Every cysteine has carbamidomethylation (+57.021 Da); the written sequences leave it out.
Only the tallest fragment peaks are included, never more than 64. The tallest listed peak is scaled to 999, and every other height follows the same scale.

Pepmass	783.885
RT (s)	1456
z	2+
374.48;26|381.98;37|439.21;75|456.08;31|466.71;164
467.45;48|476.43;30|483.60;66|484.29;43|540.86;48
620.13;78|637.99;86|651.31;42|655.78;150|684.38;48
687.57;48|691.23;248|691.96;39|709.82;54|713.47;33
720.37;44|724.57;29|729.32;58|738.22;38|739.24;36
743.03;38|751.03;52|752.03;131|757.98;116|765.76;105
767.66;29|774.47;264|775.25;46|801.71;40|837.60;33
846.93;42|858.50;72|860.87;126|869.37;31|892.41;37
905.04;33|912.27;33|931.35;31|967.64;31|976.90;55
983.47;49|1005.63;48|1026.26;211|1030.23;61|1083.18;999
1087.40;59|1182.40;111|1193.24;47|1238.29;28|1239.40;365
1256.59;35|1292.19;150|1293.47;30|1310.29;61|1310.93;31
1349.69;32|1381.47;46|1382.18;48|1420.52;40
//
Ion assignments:
- y8, 912.27
- y9, 1026.26
- y10, 1083.18
- y11, 1182.40
- y12, 1239.40
- y12++, 620.13
- y13, 1310.29
- y13++, 655.78
- y14, 1381.47
- y14++, 691.23
- b11, 1030.23
- b12, 1193.24
- b13, 1292.19
- b15, 1420.52
- y13-NH3, 1293.47
- b8-NH3, 637.99
- b9-H2O, 752.03
- a6, 456.08
- precursor-H2O++, 774.47
Peptide: GQAAGVGNS(+27.99)IM(+15.99)YVGAK (fairly high)
Modified residues: formylation on S9 and oxidation on M11
Molecular formula: C66H107N19O23S
Explained intensity: 58%
From protein: Phosphoribosylformylglycinamidine synthase subunit PurL (purL, A0A2T5IIH5)
Stretches of unproven order: G1-Q2, S9-M11, G14-A15

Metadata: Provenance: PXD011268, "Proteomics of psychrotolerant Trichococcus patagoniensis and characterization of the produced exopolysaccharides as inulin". Sample organism: Trichococcus patagoniensis. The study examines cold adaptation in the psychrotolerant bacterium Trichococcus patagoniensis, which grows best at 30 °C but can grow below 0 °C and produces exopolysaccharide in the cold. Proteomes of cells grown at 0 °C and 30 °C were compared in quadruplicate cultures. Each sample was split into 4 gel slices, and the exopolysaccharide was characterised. Conditions of this sample: strain: DSM 18806T; material: cells; treatment: growth at 30 °C; extract: French press lysate, in-gel tryptic digest; fraction: gel slice a. The sample was digested using trypsin. The spectra come from LTQ Orbitrap, and fragmentation was by CID. Fragment tolerance: 0.5 m/z.